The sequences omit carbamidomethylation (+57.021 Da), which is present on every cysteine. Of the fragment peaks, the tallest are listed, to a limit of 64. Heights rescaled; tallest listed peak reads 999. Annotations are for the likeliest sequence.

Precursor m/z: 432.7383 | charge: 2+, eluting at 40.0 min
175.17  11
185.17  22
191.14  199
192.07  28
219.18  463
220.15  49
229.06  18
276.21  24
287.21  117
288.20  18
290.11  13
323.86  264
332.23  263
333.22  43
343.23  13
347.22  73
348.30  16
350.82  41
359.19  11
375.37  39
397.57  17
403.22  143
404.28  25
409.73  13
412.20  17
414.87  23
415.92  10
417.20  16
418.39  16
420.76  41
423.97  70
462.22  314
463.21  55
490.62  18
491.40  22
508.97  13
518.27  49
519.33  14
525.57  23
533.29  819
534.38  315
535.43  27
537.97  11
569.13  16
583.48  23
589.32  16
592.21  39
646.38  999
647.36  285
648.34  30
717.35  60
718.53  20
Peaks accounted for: y2+ +TR = 276.21, y3+ +A = 347.22, y4+ +D = 462.22, y5+ +A = 533.29, y6+ +I = 646.38, y6++ = 323.86, y7+ +A = 717.35, b2+ +FA = 219.18, b3+ +I = 332.23, b4+ +A = 403.22, b5+ +D = 518.27, a2+ = 191.14, b4+ 13C = 404.28, y4+ 13C = 463.21, b5+ 13C = 519.33, y5+ 13C = 534.38, y6+ 13C = 647.36, y7+ 13C = 718.53
Best hit: FAIADATR [very strong, 99%]
PTMs: none
Molecular formula: C38H61N11O12
Mass error: +13.8 ppm
Explained intensity: 83%
Bonds covered: 6 of 7
Order taken from the database: T7-R8

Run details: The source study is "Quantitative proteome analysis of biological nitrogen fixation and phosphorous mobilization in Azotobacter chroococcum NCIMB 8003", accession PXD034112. The sample: organism: Azotobacter chroococcum; strain: NCIMB 8003; material: cells. Proteolysis: trypsin. Which instrument and fragmentation? Orbitrap Fusion and CID. Fragment tolerance: 0.5 m/z.